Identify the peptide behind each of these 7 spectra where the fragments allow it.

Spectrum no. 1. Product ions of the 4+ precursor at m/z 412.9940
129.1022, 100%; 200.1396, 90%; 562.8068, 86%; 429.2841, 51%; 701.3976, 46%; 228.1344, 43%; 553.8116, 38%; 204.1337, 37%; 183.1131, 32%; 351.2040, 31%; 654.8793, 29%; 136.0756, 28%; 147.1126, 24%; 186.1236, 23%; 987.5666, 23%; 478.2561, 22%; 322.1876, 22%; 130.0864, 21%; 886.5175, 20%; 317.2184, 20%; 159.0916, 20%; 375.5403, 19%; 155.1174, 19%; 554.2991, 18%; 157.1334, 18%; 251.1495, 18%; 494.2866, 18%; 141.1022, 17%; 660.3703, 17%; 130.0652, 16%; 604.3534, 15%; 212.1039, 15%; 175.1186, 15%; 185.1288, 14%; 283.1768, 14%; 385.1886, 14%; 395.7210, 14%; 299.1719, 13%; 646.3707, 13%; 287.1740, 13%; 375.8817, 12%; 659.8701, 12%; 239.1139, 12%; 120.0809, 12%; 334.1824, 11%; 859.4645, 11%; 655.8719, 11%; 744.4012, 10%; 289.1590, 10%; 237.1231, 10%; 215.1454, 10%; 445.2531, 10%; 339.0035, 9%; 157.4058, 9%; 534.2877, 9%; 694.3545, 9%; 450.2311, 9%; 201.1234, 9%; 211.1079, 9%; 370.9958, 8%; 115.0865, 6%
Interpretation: INIAIHTGKPGMVIGK
Confidence in the match: 99%
Protein: Small ribosomal subunit protein uS3 (rpsC, P66552) | Taxon: Staphylococcus aureus | Measured neutral mass: 1647.947 Da | Residues whose order the peaks leave open: I1-N2, A4-H6, G8-K9, G11-V13
Peaks accounted for:
129.1022	y1-H2O
200.1396	a2
701.3976	y7
228.1344	b2
553.8116	y11-H2O 2+
204.1337	y2
351.2040	y7 2+
654.8793	y13 2+
147.1126	y1
186.1236	y2-H2O
987.5666	y10
322.1876	int. AIH
130.0864	y1-NH3
886.5175	y9
317.2184	y3
554.2991	y11-NH3 2+
157.1334	int. IA-CO
251.1495	int. IH
494.2866	y10 2+
604.3534	y6
185.1288	int. IA
283.1768	int. GKP
385.1886	int. PGMV
299.1719	int. NIA
287.1740	int. TGK
239.1139	int. HT
211.1079	b2-NH3

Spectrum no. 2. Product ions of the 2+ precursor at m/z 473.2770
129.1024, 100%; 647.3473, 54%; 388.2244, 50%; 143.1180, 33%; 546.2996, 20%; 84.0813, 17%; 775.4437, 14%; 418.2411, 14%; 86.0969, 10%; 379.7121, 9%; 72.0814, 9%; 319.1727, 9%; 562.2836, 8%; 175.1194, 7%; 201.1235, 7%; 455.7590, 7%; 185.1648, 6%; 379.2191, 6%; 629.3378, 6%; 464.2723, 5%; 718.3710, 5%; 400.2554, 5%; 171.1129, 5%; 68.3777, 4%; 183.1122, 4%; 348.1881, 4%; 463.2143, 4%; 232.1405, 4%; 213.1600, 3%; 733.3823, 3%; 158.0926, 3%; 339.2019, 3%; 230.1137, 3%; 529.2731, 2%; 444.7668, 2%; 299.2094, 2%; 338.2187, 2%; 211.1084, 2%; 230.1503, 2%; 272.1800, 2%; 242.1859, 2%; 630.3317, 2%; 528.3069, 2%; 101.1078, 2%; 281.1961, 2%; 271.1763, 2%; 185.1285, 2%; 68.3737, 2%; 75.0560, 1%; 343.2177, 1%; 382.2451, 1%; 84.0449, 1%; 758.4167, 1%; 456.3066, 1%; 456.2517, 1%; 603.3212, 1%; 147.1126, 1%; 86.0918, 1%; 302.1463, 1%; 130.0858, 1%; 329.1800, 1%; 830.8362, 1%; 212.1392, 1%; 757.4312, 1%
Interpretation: GIKTQVSGR
Confidence in the match: 99%
Protein: Small ribosomal subunit protein uS3 (rpsC, P66552) | Taxon: Staphylococcus aureus | Measured neutral mass: 944.539 Da | Residues whose order the peaks leave open: none
Peaks accounted for:
647.3473	y6
388.2244	y7 2+
143.1180	a2
546.2996	y5
84.0813	imm(K-NH3)
775.4437	y7
418.2411	y4
86.0969	imm(L/I)
379.7121	y7-NH3 2+
72.0814	imm(V)
319.1727	y3
175.1194	y1
379.2191	y7-H2O 2+
629.3378	y6-H2O
464.2723	precursor-H2O 2+
400.2554	b4
171.1129	b2
232.1405	y2
158.0926	y1-NH3
230.1137	int. TQ
529.2731	y5-NH3
444.7668	y8 2+
299.2094	b3
230.1503	int. KT
242.1859	int. IK
101.1078	imm(K)
281.1961	b3-H2O
382.2451	b4-H2O
84.0449	imm(Q-NH3)
758.4167	y7-NH3
302.1463	y3-NH3
329.1800	int. TQV
212.1392	int. KT-H2O
757.4312	y7-H2O

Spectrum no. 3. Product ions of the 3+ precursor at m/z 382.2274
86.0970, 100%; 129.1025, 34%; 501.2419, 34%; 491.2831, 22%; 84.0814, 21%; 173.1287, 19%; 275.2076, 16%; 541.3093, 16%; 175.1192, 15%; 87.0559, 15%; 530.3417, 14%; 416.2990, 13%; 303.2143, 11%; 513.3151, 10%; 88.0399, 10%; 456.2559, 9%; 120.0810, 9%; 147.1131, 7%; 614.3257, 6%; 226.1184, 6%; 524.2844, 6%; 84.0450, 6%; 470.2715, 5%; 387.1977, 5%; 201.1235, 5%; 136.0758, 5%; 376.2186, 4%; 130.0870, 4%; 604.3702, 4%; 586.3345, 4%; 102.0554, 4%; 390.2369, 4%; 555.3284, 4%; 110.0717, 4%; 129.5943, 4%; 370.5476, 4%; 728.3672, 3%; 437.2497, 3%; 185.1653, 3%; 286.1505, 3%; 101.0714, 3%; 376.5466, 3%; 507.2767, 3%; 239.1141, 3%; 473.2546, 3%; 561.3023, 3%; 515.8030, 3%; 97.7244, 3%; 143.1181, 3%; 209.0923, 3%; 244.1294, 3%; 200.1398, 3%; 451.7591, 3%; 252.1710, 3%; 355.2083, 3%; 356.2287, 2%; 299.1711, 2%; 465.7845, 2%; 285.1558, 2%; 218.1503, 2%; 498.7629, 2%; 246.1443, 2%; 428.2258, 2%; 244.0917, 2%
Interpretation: NKLNALTDKK
Confidence in the match: 99%
Protein: Small ribosomal subunit protein uS3 (rpsC, P66552) | Taxon: Staphylococcus aureus | Measured neutral mass: 1143.660 Da | Residues whose order the peaks leave open: N1-L3
Peaks accounted for:
86.0970	imm(L/I)
129.1025	y1-H2O
491.2831	y4
84.0814	imm(K-NH3)
275.2076	y2
541.3093	b5
87.0559	a1
513.3151	a5
88.0399	imm(D)
147.1131	y1
226.1184	b2-NH3
524.2844	b5-NH3
470.2715	b4
130.0870	y1-NH3
604.3702	y5
390.2369	y3
129.5943	y2-NH3 2+
244.1294	int. DK
356.2287	b3
299.1711	int. LNA
246.1443	y4 2+
Probably co-isolated: RETNLNIKR [z=3] - y1 175.1192, b2 286.1505, y2 303.2143, b3 387.1977, y3 416.2990, b4 501.2419, y4 530.3417, b5 614.3257, b6 728.3672

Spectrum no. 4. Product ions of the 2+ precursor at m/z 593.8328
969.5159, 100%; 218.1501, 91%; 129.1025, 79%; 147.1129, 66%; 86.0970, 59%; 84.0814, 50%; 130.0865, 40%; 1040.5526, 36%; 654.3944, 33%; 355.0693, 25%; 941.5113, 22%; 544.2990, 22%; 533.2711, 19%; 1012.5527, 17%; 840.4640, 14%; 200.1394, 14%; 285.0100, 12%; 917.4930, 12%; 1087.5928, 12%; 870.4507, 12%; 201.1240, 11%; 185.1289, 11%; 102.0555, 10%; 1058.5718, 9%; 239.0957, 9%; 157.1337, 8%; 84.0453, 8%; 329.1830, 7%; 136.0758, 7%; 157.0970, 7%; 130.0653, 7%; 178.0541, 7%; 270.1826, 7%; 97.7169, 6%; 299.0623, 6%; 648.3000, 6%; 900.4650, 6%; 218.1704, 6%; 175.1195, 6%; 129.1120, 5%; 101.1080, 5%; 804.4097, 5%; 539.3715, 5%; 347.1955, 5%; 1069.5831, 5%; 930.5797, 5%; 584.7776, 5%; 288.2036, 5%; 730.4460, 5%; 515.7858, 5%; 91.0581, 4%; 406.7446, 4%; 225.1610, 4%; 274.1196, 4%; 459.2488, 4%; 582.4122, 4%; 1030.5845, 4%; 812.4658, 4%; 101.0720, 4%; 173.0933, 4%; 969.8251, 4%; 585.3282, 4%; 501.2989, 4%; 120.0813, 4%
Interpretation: VGIIRDWEAK
Confidence in the match: 99%
Protein: Small ribosomal subunit protein uS3 (rpsC, P66552) | Taxon: Staphylococcus aureus | Measured neutral mass: 1185.651 Da | Residues whose order the peaks leave open: none
Peaks accounted for:
969.5159	b8
218.1501	y2
129.1025	a2
147.1129	y1
86.0970	imm(L/I)
84.0814	imm(K-NH3)
130.0865	y1-NH3
1040.5526	b9
654.3944	b6
544.2990	y9 2+
533.2711	y4
1012.5527	y8-H2O
840.4640	b7
200.1394	y2-H2O
917.4930	y7
1087.5928	y9
201.1240	y2-NH3
102.0555	imm(E)
84.0453	imm(E-H2O)
329.1830	y3-H2O
157.0970	b2
270.1826	b3
648.3000	y5
900.4650	y7-NH3
129.1120	imm(R)
101.1080	imm(K)
804.4097	y6
539.3715	b5
347.1955	y3
1069.5831	y9-H2O
515.7858	y8 2+
459.2488	y7 2+
1030.5845	y8
585.3282	precursor-NH3 2+

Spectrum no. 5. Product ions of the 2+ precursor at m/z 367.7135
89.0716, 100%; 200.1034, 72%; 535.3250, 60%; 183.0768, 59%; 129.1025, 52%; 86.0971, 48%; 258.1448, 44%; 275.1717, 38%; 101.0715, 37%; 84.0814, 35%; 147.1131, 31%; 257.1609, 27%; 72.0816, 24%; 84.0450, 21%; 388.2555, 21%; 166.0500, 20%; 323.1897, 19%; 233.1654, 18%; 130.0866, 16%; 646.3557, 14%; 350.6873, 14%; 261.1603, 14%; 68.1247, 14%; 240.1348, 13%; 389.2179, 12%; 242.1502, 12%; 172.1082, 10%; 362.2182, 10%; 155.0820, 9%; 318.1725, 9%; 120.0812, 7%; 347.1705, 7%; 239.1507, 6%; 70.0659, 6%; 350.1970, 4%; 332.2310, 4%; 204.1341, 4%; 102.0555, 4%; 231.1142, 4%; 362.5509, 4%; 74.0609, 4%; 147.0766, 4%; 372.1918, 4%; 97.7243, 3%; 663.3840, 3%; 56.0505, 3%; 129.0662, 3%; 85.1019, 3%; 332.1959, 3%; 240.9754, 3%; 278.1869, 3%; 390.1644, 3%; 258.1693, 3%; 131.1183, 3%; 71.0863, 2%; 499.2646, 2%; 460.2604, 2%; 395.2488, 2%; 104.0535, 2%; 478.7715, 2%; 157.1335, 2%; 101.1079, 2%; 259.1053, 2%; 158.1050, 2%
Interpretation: AM[Oxidation]KLGAK
Confidence in the match: 80%
Measured neutral mass: 733.412 Da
Peaks accounted for:
129.1025	y1-H2O
86.0971	imm(L/I)
258.1448	y3-NH3
275.1717	y3
84.0814	imm(K-NH3)
147.1131	y1
257.1609	y3-H2O
388.2555	y4
130.0866	y1-NH3
646.3557	y6-NH3
242.1502	int. LGA
155.0820	b2-CH4SO
347.1705	b3
663.3840	y6
332.1959	y6 2+
499.2646	b5-H2O
460.2604	b4
104.0535	imm(M)
101.1079	imm(K)

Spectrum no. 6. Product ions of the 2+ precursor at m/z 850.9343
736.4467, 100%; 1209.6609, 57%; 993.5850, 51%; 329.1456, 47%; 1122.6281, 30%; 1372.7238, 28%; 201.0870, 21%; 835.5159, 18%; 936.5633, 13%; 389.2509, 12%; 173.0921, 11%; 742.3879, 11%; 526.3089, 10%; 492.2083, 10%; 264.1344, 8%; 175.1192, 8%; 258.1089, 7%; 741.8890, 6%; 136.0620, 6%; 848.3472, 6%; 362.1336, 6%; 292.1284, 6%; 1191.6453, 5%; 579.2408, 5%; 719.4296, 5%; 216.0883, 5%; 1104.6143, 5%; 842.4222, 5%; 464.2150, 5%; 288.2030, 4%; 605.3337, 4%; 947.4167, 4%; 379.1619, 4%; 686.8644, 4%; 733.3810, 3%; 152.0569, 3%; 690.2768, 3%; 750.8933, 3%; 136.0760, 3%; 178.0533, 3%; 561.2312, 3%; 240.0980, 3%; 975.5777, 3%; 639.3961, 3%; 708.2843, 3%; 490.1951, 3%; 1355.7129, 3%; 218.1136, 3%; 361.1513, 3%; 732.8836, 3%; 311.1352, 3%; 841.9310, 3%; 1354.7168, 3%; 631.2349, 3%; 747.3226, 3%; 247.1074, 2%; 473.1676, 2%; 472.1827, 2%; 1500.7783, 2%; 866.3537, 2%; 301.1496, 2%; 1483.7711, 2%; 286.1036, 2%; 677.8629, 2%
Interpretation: AEQYSEGTVPLHTLR
Confidence in the match: 99%
Protein: Small ribosomal subunit protein uS3 (rpsC, P66552) | Taxon: Staphylococcus aureus | Measured neutral mass: 1699.854 Da | Residues whose order the peaks leave open: A1-E2
Peaks accounted for:
736.4467	y6
1209.6609	y11
993.5850	y9
329.1456	b3
1122.6281	y10
1372.7238	y12
201.0870	b2
835.5159	y7
936.5633	y8
389.2509	y3
173.0921	a2
742.3879	y13-NH3 2+
526.3089	y4
492.2083	b4
264.1344	int. QY-CO
175.1192	y1
258.1089	int. EQ
741.8890	y13-H2O 2+
848.3472	b8-H2O
292.1284	int. QY
1191.6453	y11-H2O
579.2408	b5
1104.6143	y10-H2O
842.4222	precursor-NH3 2+
464.2150	a4
288.2030	y2
605.3337	y11 2+
947.4167	b9-H2O
379.1619	int. QYS
686.8644	y12 2+
690.2768	b6-H2O
750.8933	y13 2+
136.0760	imm(Y)
561.2312	b5-H2O
240.0980	int. EQ-H2O
975.5777	y9-H2O
639.3961	y5
708.2843	b6
1355.7129	y12-H2O iso1
361.1513	int. QYS-H2O
311.1352	b3-H2O
841.9310	precursor-H2O 2+
1354.7168	y12-H2O
1500.7783	y13
866.3537	b8
301.1496	a3
677.8629	y12-H2O 2+

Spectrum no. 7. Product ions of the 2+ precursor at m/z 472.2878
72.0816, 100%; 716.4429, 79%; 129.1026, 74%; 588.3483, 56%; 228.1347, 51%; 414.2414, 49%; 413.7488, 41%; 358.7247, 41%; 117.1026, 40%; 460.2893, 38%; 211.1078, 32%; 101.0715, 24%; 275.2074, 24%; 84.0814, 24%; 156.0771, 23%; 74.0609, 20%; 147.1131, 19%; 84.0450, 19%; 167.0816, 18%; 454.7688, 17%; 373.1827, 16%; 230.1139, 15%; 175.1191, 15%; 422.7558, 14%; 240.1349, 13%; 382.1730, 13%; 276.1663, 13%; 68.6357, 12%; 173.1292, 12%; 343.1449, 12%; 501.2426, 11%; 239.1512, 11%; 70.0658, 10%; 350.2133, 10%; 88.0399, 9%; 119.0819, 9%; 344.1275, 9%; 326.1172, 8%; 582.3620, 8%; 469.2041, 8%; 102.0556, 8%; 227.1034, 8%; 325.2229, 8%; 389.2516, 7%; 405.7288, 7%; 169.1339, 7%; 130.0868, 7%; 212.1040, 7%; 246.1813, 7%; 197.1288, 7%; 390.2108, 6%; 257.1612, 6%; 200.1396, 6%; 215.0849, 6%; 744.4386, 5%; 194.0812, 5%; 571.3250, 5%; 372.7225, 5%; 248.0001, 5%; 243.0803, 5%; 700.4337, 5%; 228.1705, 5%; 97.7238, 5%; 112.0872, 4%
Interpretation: VQKQAITR
Confidence in the match: 99%
Protein: Small ribosomal subunit protein uS3 (rpsC, P66552) | Taxon: Staphylococcus aureus | Measured neutral mass: 942.561 Da | Residues whose order the peaks leave open: none
Peaks accounted for:
72.0816	imm(V)
716.4429	y6
588.3483	y5
228.1347	b2
414.2414	y7-NH3 2+
413.7488	y7-H2O 2+
358.7247	y6 2+
460.2893	y4
211.1078	b2-NH3
101.0715	imm(Q)
84.0814	imm(K-NH3)
74.0609	imm(T)
84.0450	imm(Q-NH3)
175.1191	y1
422.7558	y7 2+
276.1663	y2
350.2133	y6-NH3 2+
389.2516	y3
257.1612	int. QK
200.1396	a2
571.3250	y5-NH3
112.0872	imm(R-NH3)

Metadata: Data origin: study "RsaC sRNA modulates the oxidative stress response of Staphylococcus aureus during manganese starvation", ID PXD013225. Taxonomy: Staphylococcus aureus. The study examines how the atypical small RNA RsaC of Staphylococcus aureus controls the oxidative stress response, manganese import and nutritional immunity. Label-free proteomics compared cytoplasmic proteins of tested strains grown for 6 h in BHI or in manganese-depleted (chelex-treated) BHI with or without added MnCl2. The sample: material: cytoplasmic proteins; method: label-free nanoLC-MS/MS. Digestion protease: trypsin.